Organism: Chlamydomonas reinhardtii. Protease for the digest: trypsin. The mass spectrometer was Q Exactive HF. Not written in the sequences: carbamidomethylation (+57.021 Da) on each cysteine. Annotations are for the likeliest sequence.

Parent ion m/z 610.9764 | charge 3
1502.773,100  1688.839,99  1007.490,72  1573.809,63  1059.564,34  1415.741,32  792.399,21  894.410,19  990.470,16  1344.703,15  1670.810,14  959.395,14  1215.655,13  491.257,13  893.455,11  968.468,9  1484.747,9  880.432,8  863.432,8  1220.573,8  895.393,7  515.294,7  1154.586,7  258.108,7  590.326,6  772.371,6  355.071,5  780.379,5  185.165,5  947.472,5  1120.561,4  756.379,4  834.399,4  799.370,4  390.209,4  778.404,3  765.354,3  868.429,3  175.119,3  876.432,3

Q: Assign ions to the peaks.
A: {"y1+": 175.12, "b3+": 258.11, "y4+": 390.21, "y5+": 491.26, "y6+": 590.33, "y15-H2O++": 778.40, "y8+": 863.43, "y10+": 1059.56, "y11+": 1215.66, "y12+": 1344.70, "y13+": 1415.74, "y14+": 1502.77, "y15+": 1573.81, "y16+": 1688.84}

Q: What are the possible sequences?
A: {"AADASAERPVCLVTGASR": 0.99}

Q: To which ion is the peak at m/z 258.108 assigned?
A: At m/z 258.108: b3+, corresponding to the first 3 residues (AAD), charge 1+.